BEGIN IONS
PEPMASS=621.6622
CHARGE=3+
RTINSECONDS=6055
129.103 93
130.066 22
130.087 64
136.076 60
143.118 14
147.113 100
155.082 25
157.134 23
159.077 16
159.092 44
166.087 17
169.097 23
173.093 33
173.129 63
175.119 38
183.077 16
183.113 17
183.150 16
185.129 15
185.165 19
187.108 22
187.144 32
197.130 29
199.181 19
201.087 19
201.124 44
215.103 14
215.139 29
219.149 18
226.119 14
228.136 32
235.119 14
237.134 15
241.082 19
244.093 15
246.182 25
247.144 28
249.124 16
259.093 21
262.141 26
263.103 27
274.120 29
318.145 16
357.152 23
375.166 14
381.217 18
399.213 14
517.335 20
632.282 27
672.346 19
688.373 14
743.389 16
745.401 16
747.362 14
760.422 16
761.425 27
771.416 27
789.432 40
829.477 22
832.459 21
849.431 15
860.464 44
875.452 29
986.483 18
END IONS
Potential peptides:
1. VGLRDFTAQDNESALVK 0.99
Elemental formula: C80H131N23O28 | Backbone bonds with an ion: 8 of 16 | Taxon: Caenorhabditis elegans | Order not shown by the fragments: V1-F6, N11-E12, S13-L15
Ion assignments: a2 = 129.10 | y1-NH3 = 130.09 | y1 = 147.11 | y2 = 246.18 | y5 = 517.34 | b6 = 688.37 | y7-NH3 = 743.39 | y7 = 760.42 | b7-H2O = 771.42 | b7 = 789.43 | b8 = 860.46 | y8 = 875.45 | y9-NH3 = 986.48

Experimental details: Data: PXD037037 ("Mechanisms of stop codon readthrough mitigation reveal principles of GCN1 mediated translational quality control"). Species listed for the study: Caenorhabditis elegans and Homo sapiens. Digestion protease: trypsin. Which instrument and fragmentation? Q Exactive HF and HCD.